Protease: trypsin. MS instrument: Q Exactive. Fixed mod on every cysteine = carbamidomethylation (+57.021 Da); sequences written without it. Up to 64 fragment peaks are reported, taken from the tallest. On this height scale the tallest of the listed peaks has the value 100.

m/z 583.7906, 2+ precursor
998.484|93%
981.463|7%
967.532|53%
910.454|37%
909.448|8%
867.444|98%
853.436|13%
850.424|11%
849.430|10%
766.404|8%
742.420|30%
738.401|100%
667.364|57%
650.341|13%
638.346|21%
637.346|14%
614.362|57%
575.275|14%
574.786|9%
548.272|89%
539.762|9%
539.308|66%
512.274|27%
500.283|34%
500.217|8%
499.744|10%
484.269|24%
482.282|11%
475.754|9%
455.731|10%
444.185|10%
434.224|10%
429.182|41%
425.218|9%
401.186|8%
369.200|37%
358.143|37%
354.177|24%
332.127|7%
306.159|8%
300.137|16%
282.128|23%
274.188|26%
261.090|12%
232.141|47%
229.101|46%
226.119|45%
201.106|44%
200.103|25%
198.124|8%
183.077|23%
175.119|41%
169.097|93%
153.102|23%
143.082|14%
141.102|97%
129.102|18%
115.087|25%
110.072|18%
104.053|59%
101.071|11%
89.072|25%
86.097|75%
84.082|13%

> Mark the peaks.
738.401 is y7; 867.444 is y8; 141.102 is a2; 998.484 is y9; 169.097 is b2; 548.272 is y10 2+; 86.097 is immonium L/I; 539.308 is y5; 104.053 is immonium M; 667.364 is y6; 232.141 is y2; 229.101 is int. PM; 201.106 is int. PM-CO; 175.119 is y1; 429.182 is b4; 369.200 is y3; 358.143 is int. PME; 200.103 is int. AQ; 282.128 is b3-H2O; 110.072 is immonium H; 300.137 is b3; 575.275 is prec-NH3 2+; 650.341 is y6-NH3; 261.090 is int. ME; 482.282 is y4; 850.424 is y8-NH3; 101.071 is immonium Q; 499.744 is y9 2+; 849.430 is y8-H2O; 434.224 is y8 2+; 425.218 is y8-H2O 2+; 539.762 is y10-NH3 2+; 574.786 is prec-H2O 2+; 401.186 is a4; 500.217 is b5; 981.463 is y9-NH3; 332.127 is int. MEA

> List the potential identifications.
APMEAQGLHGR 99%